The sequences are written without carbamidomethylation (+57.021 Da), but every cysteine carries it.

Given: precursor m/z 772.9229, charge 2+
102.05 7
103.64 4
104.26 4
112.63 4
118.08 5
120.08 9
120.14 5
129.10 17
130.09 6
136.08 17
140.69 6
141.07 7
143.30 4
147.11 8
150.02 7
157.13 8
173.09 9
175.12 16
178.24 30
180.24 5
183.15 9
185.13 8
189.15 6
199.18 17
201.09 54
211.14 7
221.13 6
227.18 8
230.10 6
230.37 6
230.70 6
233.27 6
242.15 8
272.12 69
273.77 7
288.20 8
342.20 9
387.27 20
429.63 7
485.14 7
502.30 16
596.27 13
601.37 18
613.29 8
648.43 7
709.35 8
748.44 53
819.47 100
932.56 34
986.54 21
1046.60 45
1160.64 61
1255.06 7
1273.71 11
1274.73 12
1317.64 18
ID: AEALNNLAFVDIVR
Certainty: high
PTMs: none; Mass error: -3.0 ppm; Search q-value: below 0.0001
Peak identities: 102.05 (imm(E)), 120.08 (imm(F)), 157.13 (internal-AL-CO), 173.09 (a2+), 175.12 (y1+), 185.13 (internal-AL), 201.09 (b2+), 272.12 (b3+), 387.27 (y3+), 502.30 (y4+), 596.27 (b6-NH3+), 601.37 (y5+), 613.29 (b6+), 709.35 (b7-NH3+), 748.44 (y6+), 819.47 (y7+), 932.56 (y8+), 1046.60 (y9+), 1160.64 (y10+)

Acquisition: Species of origin: Prevotella intermedia ATCC 25611 = DSM 20706. Conditions of this sample: strain: ATCC 25611; medium: brain-heart infusion and tryptic soy broth with hemin, vitamin K and cysteine; time: 24 h growth. Proteolytic enzyme: trypsin. For these measurements the instrument was Orbitrap Fusion Lumos.